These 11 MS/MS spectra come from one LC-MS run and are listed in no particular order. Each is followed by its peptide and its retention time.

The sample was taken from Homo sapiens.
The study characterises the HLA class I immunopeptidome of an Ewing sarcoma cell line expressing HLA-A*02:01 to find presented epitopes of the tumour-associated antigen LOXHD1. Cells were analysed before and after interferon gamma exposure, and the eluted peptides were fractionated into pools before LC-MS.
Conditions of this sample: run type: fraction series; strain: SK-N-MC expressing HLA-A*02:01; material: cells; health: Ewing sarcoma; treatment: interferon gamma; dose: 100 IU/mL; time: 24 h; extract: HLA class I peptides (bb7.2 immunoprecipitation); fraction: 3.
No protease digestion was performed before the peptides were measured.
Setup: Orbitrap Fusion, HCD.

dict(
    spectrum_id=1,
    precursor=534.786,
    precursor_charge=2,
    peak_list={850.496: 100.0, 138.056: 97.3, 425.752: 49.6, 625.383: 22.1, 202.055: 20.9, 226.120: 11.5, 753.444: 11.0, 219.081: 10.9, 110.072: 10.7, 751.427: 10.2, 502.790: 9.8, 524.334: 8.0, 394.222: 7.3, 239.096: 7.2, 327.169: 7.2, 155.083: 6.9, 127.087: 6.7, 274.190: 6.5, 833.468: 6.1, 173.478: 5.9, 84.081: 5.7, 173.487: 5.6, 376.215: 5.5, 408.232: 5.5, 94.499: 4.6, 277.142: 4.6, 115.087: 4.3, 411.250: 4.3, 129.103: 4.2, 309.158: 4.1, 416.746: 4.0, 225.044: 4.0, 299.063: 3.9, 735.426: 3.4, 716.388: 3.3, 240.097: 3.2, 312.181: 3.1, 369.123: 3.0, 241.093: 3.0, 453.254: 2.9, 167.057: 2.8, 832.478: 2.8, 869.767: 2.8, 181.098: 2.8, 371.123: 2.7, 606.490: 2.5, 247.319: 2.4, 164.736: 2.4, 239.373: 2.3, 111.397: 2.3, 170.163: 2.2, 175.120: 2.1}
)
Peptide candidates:
- AM(+15.99)PQTLHRV [99%]
Matched peaks: y2 (274.190); y3 (411.250); y4 (524.334); y5 (625.383); y6 (753.444); y7 (850.496); y7++ (425.752); b2 (219.081); y3-NH3 (394.222); y6-H2O (735.426); y7-H2O (832.478); y7-NH3 (833.468); y7-H2O++ (416.746); b2-CH4SO (155.083); prec-CH4SO++ (502.790); int(PQ) (226.120); int(PQT-H2O) (309.158); int(PQT) (327.169); imm(H) (110.072)
RT (min): 23.3

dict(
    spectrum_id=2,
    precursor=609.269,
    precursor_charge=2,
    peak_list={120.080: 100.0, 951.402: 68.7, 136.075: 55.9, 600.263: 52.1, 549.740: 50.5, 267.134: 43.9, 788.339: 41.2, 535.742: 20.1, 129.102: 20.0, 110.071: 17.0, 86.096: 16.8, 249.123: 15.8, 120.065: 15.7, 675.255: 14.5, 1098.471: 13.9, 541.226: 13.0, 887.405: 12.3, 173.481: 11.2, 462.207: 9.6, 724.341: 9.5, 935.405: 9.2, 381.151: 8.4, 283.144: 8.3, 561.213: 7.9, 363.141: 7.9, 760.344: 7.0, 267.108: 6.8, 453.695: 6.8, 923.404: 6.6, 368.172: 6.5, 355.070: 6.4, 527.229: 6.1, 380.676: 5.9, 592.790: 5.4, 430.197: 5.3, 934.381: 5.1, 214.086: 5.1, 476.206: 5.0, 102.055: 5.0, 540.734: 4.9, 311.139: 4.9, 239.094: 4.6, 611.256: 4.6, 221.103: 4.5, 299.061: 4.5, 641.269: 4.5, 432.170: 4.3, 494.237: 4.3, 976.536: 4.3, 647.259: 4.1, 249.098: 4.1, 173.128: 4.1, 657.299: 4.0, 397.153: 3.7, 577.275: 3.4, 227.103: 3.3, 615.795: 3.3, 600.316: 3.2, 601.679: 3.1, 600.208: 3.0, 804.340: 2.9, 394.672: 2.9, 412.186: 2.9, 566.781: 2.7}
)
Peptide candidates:
- FM(+15.99)HENLYFT [99%]
Matched peaks: y1 (120.065); y2 (267.134); y3 (430.197); b3 (432.170); b4 (561.213); b5 (675.255); b6 (788.339); b6++ (394.672); b7 (951.402); b7++ (476.206); b8 (1098.471); b8++ (549.740); y1-H2O (102.055); y2-H2O (249.123); y3-H2O (412.186); b3-CH4SO (368.172); b5-CH4SO (611.256); b6-CH4SO (724.341); b7-CH4SO (887.405); b7-NH3 (934.381); b8-H2O++ (540.734); b8-NH3++ (541.226); a5 (647.259); a6 (760.344); a7 (923.404); prec-H2O++ (600.263); int(HE-H2O) (249.098); int(HE) (267.108); int(YF-CO) (283.144); int(YF) (311.139); int(HEN-H2O) (363.141); int(HEN) (381.151); int(HENL) (494.237); imm(L/I) (86.096); imm(H) (110.071); imm(F) (120.080); imm(Y) (136.075)
RT (min): 60.9

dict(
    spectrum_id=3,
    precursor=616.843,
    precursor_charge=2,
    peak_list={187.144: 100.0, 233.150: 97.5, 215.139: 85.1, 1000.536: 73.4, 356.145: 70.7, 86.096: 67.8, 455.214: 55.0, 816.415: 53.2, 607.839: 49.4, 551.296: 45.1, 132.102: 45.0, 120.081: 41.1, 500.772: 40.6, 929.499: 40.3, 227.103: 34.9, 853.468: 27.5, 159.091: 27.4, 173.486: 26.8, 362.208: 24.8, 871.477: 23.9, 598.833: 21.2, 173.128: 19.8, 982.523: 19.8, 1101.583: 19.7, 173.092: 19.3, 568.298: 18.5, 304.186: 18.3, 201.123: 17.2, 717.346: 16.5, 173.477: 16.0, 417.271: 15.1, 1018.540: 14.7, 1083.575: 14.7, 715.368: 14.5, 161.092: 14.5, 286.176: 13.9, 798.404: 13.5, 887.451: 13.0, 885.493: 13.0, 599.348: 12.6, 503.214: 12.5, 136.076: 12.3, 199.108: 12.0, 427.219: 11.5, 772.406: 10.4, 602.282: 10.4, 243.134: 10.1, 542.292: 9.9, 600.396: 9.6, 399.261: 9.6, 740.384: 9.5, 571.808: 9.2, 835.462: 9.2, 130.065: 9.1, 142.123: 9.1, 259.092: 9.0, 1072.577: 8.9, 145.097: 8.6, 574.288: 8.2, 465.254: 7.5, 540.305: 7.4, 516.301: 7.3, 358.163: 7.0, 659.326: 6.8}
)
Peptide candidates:
- TLFPEEVIATI [99%]
Matched peaks: y1 (132.102); y2 (233.150); y3 (304.186); y4 (417.271); y8 (871.477); y9 (1018.540); b2 (215.139); b3 (362.208); b6 (717.346); b7 (816.415); b8 (929.499); b9 (1000.536); b10 (1101.583); y3-H2O (286.176); y4-H2O (399.261); y8-H2O (853.468); b7-H2O (798.404); b9-H2O (982.523); b10-H2O (1083.575); a2 (187.144); prec-H2O++ (607.839); int(AT-CO) (145.097); int(AT) (173.092); int(PE-CO) (199.108); int(PE) (227.103); int(EE) (259.092); int(PEE) (356.145); int(EEV) (358.163); int(PEEV) (455.214); int(FPEE) (503.214); int(PEEVI) (568.298); imm(L/I) (86.096); imm(F) (120.081)
RT (min): 110.3

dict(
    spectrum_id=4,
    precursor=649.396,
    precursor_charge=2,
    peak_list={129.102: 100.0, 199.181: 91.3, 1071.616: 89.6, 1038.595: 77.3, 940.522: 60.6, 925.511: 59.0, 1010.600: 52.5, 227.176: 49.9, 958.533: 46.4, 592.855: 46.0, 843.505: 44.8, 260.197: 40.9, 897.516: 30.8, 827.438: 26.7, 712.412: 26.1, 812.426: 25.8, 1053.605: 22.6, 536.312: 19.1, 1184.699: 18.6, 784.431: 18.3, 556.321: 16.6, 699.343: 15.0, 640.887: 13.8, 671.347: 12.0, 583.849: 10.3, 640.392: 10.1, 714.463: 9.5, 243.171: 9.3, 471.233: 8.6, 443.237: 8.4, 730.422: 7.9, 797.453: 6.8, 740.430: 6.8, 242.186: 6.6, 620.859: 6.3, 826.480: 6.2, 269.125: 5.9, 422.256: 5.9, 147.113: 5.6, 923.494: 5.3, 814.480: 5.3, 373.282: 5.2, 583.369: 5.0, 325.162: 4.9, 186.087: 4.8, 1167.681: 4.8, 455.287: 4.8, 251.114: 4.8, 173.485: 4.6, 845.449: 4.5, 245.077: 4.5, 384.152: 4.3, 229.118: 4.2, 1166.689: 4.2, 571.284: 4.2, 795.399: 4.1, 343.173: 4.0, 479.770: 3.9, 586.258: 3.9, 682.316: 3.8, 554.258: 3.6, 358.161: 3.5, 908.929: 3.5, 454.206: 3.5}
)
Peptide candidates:
- ILLDERGQIKL [99%]
Matched peaks: y2 (260.197); y3 (373.282); y6 (714.463); y7 (843.505); y7++ (422.256); y8 (958.533); y8++ (479.770); y9 (1071.616); y9++ (536.312); y10 (1184.699); y10++ (592.855); b2 (227.176); b4 (455.287); b6 (740.430); b7 (797.453); b8 (925.511); b9 (1038.595); b10 (1166.689); b10++ (583.849); y2-H2O (242.186); y2-NH3 (243.171); y7-NH3 (826.480); y8-H2O (940.522); y9-H2O (1053.605); y10-NH3 (1167.681); a2 (199.181); a8 (897.516); a9 (1010.600); prec-H2O++ (640.392); prec-NH3++ (640.887); int(GQ) (186.087); int(LD) (229.118); int(DE) (245.077); int(ERG-H2O) (325.162); int(ERG) (343.173); int(LDE) (358.161); int(ERGQ) (471.233)
RT (min): 64.0

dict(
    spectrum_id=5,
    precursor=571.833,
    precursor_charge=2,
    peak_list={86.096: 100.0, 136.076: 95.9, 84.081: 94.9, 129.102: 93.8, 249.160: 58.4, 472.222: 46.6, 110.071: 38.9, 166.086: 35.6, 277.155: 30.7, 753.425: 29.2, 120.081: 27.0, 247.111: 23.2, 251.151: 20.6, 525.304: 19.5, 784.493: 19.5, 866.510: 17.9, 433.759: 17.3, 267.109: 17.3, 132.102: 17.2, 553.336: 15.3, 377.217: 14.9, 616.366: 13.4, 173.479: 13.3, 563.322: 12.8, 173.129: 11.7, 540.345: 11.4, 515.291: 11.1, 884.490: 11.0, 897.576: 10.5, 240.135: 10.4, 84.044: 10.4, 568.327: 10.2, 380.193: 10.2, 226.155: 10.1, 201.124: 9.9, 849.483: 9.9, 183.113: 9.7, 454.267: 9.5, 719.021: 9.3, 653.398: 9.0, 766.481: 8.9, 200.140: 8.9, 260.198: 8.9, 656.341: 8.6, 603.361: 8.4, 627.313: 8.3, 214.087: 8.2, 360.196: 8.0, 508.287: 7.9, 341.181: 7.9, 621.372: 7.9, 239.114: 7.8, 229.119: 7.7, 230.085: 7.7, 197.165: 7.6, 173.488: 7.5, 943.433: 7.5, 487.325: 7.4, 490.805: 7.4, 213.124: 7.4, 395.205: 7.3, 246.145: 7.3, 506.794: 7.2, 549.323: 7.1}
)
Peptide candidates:
- YLLHEKLNL [99%]
Matched peaks: y1 (132.102); y2 (246.145); y4 (487.325); y5 (616.366); y6 (753.425); y6++ (377.217); y7 (866.510); y7++ (433.759); b2 (277.155); b5 (656.341); y2-NH3 (229.119); y7-NH3 (849.483); a2 (249.160); prec-NH3++ (563.322); int(LHE) (380.193); int(HEK) (395.205); int(LHEK) (508.287); imm(E-H2O) (84.044); imm(K-NH3) (84.081); imm(L/I) (86.096); imm(H) (110.071); imm(Y) (136.076)
Likely interfering peptide: VM(+15.99)LPKDIAKL (2+, m/z 572.34): b2 (247.111); y2 (260.198); b3 (360.196); y7 (784.493); b8 (884.490); y8 (897.576)
RT (min): 58.2

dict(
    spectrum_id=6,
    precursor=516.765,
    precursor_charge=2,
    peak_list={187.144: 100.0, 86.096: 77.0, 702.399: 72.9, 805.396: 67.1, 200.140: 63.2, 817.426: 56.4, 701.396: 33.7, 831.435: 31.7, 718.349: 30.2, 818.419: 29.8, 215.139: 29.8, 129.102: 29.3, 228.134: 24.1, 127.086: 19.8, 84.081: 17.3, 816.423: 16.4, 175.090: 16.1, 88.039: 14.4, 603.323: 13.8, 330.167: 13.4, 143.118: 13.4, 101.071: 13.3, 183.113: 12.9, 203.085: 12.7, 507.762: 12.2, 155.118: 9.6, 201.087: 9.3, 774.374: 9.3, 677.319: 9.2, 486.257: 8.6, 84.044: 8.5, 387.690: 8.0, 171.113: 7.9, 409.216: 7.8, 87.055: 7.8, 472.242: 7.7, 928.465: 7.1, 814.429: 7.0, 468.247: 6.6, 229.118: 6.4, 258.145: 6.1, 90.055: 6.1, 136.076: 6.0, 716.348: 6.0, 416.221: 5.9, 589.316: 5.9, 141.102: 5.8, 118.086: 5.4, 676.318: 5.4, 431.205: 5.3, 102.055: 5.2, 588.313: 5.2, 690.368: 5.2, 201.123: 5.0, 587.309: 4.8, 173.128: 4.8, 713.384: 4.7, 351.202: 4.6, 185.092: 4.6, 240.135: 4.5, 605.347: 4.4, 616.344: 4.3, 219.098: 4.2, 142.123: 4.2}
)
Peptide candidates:
- NIDEKLTEA [99%]
Matched peaks: y1 (90.055); y2 (219.098); y6 (690.368); y7 (805.396); b2 (228.134); b6 (713.384); b7 (814.429); b8++ (472.242); y2-H2O (201.087); a1 (87.055); a2 (200.140); prec-H2O++ (507.762); int(IDEK) (486.257); imm(E-H2O) (84.044); imm(K-NH3) (84.081); imm(L/I) (86.096); imm(D) (88.039); imm(E) (102.055)
RT (min): 39.2

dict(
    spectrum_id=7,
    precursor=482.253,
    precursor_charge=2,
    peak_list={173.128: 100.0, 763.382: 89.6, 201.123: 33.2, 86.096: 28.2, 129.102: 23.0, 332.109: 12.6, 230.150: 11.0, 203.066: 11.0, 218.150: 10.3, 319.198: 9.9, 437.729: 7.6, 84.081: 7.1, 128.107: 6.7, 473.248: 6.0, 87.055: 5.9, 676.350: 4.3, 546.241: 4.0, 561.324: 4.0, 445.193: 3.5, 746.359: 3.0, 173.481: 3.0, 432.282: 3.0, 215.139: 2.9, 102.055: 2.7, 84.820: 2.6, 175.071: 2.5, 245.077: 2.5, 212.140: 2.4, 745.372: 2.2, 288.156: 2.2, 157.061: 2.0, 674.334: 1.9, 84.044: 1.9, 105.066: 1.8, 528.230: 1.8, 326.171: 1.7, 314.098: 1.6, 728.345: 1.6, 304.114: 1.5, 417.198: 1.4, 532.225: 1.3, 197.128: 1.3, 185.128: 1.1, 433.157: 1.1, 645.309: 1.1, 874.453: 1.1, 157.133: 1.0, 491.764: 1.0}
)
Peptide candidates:
- SISDEITKA [99%]
Matched peaks: y2 (218.150); y3 (319.198); y4 (432.282); y5 (561.324); y6 (676.350); y7 (763.382); b2 (201.123); b3 (288.156); b5 (532.225); b6 (645.309); b7 (746.359); b8 (874.453); b8++ (437.729); y7-H2O (745.372); b7-H2O (728.345); a2 (173.128); prec-H2O++ (473.248); int(SD-CO) (175.071); int(IT-H2O) (197.128); int(SD) (203.066); int(TK-H2O) (212.140); int(IT) (215.139); int(TK) (230.150); int(DE) (245.077); int(SDE-H2O) (314.098); int(SDE) (332.109); int(ISDE) (445.193); imm(E-H2O) (84.044); imm(K-NH3) (84.081); imm(L/I) (86.096); imm(E) (102.055)
RT (min): 43.0

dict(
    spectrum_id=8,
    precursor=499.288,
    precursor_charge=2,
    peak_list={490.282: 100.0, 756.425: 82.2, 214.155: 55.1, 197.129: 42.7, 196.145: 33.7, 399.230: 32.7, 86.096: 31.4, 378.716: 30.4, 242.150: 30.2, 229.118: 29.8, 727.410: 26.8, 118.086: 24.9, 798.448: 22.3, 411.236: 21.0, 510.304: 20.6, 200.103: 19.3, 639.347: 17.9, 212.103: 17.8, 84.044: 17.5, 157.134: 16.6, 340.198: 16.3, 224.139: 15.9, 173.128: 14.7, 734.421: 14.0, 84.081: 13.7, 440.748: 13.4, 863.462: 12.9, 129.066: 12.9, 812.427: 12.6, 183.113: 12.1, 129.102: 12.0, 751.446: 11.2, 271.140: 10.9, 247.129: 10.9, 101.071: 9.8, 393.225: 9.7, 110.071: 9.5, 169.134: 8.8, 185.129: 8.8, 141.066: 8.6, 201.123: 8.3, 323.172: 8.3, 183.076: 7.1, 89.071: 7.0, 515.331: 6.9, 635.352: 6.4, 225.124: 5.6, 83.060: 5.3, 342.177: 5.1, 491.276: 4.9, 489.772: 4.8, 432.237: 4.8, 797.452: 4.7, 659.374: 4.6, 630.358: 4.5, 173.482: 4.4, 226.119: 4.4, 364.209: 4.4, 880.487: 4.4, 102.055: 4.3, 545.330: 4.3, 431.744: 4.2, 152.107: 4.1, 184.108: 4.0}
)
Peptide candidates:
- QLPNKAVEV [99%]
Matched peaks: y1 (118.086); y2 (247.129); y5 (545.330); y6 (659.374); y7 (756.425); y7++ (378.716); b2 (242.150); b7 (751.446); b8 (880.487); b8++ (440.748); y2-H2O (229.118); b2-H2O (224.139); b2-NH3 (225.124); b6-NH3 (635.352); b7-NH3 (734.421); b8-NH3 (863.462); b8-H2O++ (431.744); b8-NH3++ (432.237); a1 (101.071); a2 (214.155); prec-H2O++ (490.282); int(PN-CO) (184.108); int(PN) (212.103); int(PNK) (340.198); int(PNKA) (411.236); int(PNKAV) (510.304); int(PNKAVE) (639.347); imm(E-H2O) (84.044); imm(K-NH3) (84.081); imm(L/I) (86.096); imm(E) (102.055)
Likely interfering peptide: AQAPDLQRV (2+, m/z 499.28): b2 (200.103); b3 (271.140); y4 (515.331); y5 (630.358); y6 (727.410); y7 (798.448)
RT (min): 39.1

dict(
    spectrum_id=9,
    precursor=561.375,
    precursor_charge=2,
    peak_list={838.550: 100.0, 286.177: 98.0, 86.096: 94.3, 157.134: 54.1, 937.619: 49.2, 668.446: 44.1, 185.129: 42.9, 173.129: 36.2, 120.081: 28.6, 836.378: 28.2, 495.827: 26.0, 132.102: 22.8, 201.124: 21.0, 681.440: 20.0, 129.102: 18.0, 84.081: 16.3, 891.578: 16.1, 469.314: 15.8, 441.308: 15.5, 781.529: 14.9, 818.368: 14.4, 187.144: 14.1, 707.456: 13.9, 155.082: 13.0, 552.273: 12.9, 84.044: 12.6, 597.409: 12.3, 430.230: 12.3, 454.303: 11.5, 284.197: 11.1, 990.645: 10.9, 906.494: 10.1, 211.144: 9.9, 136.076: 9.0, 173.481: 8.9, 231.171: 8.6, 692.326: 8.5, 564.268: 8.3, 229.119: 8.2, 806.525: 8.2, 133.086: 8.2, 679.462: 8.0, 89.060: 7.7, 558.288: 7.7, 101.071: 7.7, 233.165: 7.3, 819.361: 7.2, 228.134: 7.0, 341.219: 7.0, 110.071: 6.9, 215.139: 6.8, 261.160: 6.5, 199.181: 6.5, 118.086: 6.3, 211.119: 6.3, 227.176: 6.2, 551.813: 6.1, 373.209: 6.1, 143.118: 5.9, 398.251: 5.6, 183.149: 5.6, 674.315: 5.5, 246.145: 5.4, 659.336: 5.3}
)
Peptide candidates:
- ALVGLARPLVL [99%]
Matched peaks: y1 (132.102); y2 (231.171); y4 (441.308); y5 (597.409); y6 (668.446); y7 (781.529); y8 (838.550); y9 (937.619); y9++ (469.314); b2 (185.129); b3 (284.197); b4 (341.219); b5 (454.303); b7 (681.440); b9 (891.578); b10 (990.645); b10++ (495.827); a2 (157.134); int(PL-CO) (183.149); int(PL) (211.144); int(GLAR) (398.251); imm(L/I) (86.096)
Likely interfering peptide: SLFDTQGSPGL (2+, m/z 561.28): b2 (201.124); y3 (286.177); y4 (373.209); y5 (430.230); y6 (558.288); b5 (564.268); y7 (659.336); b6 (692.326); b8 (836.378)
RT (min): 84.6

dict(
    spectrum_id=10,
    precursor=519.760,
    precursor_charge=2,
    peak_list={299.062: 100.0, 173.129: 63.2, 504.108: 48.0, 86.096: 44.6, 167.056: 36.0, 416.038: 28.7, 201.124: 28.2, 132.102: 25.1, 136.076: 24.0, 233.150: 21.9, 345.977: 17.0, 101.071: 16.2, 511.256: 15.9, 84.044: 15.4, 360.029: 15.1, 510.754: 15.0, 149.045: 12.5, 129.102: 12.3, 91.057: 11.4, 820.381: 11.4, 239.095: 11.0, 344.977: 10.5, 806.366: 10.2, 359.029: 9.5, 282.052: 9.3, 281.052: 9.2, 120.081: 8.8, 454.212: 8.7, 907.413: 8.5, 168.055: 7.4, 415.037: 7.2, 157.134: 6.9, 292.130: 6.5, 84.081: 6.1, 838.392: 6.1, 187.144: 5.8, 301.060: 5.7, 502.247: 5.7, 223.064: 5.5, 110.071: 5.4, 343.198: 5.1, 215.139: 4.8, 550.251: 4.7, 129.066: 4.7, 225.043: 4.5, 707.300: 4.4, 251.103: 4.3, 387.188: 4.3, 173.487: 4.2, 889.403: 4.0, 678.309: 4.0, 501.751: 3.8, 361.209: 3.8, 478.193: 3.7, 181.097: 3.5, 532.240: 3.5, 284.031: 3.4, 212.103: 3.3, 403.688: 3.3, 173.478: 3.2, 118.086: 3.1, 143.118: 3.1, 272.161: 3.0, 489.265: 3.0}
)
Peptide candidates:
- TVADYQQTI [99%]
Matched peaks: y1 (132.102); y2 (233.150); y3 (361.209); y4 (489.265); y7 (838.392); b2 (201.124); b3 (272.161); b4 (387.188); b5 (550.251); b6 (678.309); b7 (806.366); b8 (907.413); y2-H2O (215.139); y3-H2O (343.198); y7-H2O (820.381); b5-H2O (532.240); b8-H2O (889.403); a2 (173.129); prec-H2O++ (510.754); int(ADYQ) (478.193); imm(Q-NH3) (84.044); imm(L/I) (86.096); imm(Q) (101.071); imm(Y) (136.076); prec-H2O++ iso1 (511.256)
RT (min): 54.1

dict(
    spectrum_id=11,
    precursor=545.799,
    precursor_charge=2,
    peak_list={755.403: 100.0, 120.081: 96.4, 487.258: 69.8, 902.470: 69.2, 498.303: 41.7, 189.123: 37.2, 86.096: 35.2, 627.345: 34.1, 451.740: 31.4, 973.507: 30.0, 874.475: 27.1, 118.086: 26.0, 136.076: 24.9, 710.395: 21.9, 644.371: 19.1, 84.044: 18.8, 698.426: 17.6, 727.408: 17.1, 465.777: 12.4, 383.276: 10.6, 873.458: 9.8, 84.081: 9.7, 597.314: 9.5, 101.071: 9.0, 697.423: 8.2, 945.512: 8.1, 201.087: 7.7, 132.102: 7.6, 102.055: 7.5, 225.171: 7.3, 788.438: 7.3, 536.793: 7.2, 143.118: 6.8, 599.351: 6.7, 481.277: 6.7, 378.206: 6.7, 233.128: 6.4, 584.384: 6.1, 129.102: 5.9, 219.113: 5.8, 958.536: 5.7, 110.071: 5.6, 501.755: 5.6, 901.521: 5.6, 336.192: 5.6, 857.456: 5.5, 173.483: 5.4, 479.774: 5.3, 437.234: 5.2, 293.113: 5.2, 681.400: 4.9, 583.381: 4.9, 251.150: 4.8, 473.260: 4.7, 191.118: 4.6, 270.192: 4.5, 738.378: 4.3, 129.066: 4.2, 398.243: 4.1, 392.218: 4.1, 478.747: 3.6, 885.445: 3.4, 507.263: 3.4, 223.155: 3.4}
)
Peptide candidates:
- RLLDEQFAV [99%]
Matched peaks: y1 (118.086); y2 (189.123); y3 (336.192); b2 (270.192); b3 (383.276); b4 (498.303); b5 (627.345); b6 (755.403); b6++ (378.206); b7 (902.470); b7++ (451.740); b8 (973.507); b8++ (487.258); b4-NH3 (481.277); b6-NH3 (738.378); b7-NH3 (885.445); b8-NH3++ (478.747); a5 (599.351); a6 (727.408); a7 (874.475); a8 (945.512); prec-H2O++ (536.793); int(FA-CO) (191.118); int(FA) (219.113); imm(E-H2O) (84.044); imm(L/I) (86.096); imm(Q) (101.071); imm(E) (102.055); imm(F) (120.081)
RT (min): 70.9